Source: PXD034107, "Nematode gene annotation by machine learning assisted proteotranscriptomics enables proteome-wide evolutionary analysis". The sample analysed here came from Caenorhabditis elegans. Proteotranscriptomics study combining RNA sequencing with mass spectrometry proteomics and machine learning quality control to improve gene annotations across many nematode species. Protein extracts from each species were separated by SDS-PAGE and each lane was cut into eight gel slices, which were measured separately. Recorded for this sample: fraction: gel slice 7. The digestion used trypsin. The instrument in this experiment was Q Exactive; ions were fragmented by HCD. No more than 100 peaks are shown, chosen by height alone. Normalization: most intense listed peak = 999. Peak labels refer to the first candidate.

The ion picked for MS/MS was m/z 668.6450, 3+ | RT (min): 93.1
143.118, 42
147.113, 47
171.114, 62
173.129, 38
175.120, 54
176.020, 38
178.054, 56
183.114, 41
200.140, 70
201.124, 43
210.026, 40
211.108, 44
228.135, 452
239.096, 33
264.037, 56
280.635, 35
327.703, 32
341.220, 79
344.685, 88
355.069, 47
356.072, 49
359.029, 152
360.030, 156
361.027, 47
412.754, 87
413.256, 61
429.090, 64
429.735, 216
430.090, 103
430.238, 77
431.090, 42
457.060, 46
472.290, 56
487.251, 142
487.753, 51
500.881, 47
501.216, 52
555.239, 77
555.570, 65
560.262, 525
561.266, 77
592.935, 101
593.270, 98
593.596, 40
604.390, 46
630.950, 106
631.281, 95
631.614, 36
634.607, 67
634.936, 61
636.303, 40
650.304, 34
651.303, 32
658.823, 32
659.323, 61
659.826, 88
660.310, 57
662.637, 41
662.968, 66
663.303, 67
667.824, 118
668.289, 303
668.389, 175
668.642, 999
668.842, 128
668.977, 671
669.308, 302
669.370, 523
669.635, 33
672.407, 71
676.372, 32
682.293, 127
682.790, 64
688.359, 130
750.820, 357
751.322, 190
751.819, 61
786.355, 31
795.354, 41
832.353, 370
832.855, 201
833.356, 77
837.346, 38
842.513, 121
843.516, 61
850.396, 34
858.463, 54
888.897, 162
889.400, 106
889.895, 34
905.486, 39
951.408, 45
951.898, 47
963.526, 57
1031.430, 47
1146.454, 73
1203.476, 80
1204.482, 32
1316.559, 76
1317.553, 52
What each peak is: 175.120 (y1), 560.262 (y4), 280.635 (y4++), 688.359 (y5), 344.685 (y5++), 858.463 (y7), 429.735 (y7++), 487.251 (y8++), 682.293 (y11++), 750.820 (y12++), 832.353 (y13++), 555.239 (y13+++), 888.897 (y14++), 592.935 (y14+++), 630.950 (y15+++), 228.135 (b2), 341.220 (b3), 1031.430 (b8), 1146.454 (b9), 1203.476 (b10), 1316.559 (b11), 211.108 (b2-NH3), 200.140 (a2), 662.637 (p-H2O+++), 662.968 (p-NH3+++), 668.642 (p+++), 143.118 (internal GL-CO), 171.114 (internal GL), 430.238 (y7++ 13C), 487.753 (y8++ 13C), 555.570 (y13+++ 13C), 561.266 (y4 13C), 593.270 (y14+++ 13C), 631.281 (y15+++ 13C), 631.614 (y15+++ 13C2), 663.303 (p-NH3+++ 13C), 668.977 (p+++ 13C), 669.308 (p+++ 13C2), 682.790 (y11++ 13C), 751.322 (y12++ 13C), 751.819 (y12++ 13C2), 832.855 (y13++ 13C), 833.356 (y13++ 13C2), 889.400 (y14++ 13C), 889.895 (y14++ 13C2), 1204.482 (b10 13C), 1317.553 (b11 13C)
Top hit: LNIYHDC[Carbamidomethyl]DDGLKPC[Carbamidomethyl]QR [possible, 50%]; alternatively INIYHDC[Carbamidomethyl]DDGIKPC[Carbamidomethyl]QR [possible, 50%]
These differ only by I and L, which have the same mass.
Observed mass: 2002.913 Da